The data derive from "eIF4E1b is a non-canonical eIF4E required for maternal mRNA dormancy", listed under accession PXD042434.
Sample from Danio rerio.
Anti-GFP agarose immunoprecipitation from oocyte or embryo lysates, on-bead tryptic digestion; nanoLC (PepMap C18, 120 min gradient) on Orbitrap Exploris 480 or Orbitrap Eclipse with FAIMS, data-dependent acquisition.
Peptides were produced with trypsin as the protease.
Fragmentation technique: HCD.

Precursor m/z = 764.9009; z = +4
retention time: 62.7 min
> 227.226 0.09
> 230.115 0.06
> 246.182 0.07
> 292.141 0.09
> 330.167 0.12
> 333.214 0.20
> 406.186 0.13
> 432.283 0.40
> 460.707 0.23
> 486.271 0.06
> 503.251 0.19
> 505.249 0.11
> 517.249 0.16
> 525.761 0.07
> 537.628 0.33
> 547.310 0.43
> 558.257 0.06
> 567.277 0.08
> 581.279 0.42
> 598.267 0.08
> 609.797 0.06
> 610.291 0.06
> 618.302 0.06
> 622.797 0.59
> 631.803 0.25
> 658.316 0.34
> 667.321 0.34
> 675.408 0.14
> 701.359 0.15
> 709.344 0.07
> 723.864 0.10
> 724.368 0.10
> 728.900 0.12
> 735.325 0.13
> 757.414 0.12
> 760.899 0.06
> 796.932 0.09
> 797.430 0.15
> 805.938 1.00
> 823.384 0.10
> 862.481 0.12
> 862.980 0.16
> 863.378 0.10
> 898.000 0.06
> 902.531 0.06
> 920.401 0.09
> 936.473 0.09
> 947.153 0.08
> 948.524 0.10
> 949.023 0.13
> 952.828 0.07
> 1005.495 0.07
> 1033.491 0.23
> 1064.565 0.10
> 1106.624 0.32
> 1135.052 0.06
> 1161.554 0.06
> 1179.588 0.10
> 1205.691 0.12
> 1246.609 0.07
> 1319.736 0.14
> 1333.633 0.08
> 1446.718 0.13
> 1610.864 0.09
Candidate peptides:
#1 SIEMHHQGLQTALPGHNVGFNIKN(+0.98)VSVK, probability 0.99
PTMs: deamidation on N24 | Theoretical neutral mass: 3055.5662 Da | Explained intensity: 84% | Species: Danio rerio | Precursor neutral mass: 3055.574 Da
Assigned peaks:
m/z 805.938: y15²⁺
m/z 622.797: b11-H2O²⁺
m/z 547.310: y5
m/z 581.279: b10²⁺
m/z 432.283: y4
m/z 667.321: b12²⁺
m/z 658.316: b12-H2O²⁺
m/z 537.628: y15³⁺
m/z 1106.624: y10
m/z 631.803: b11²⁺
m/z 1033.491: b9
m/z 460.707: b8²⁺
m/z 333.214: y3
m/z 862.980: y16²⁺ 13C
m/z 517.249: b9²⁺
m/z 797.430: y15-NH3²⁺
m/z 675.408: y6
m/z 1319.736: y12
m/z 949.023: y18²⁺ 13C
m/z 1446.718: b13
m/z 406.186: int(PGHN)
m/z 735.325: b6
m/z 728.900: y13²⁺
m/z 1205.691: y11
m/z 757.414: y14²⁺
m/z 330.167: b3
m/z 862.481: y16²⁺
m/z 948.524: y18²⁺
m/z 863.378: b7
m/z 724.368: b13²⁺ 13C
m/z 723.864: b13²⁺
m/z 1610.864: y15
m/z 796.932: y15-H2O²⁺
m/z 920.401: b8
m/z 292.141: int(PGH)
m/z 598.267: b5
m/z 1333.633: b12
m/z 952.828: y26³⁺
m/z 1005.495: a9
m/z 246.182: y2
m/z 898.000: y17²⁺
m/z 1161.554: b10
m/z 230.115: int(QT)
m/z 486.271: y13³⁺
m/z 902.531: y8
m/z 1135.052: b21²⁺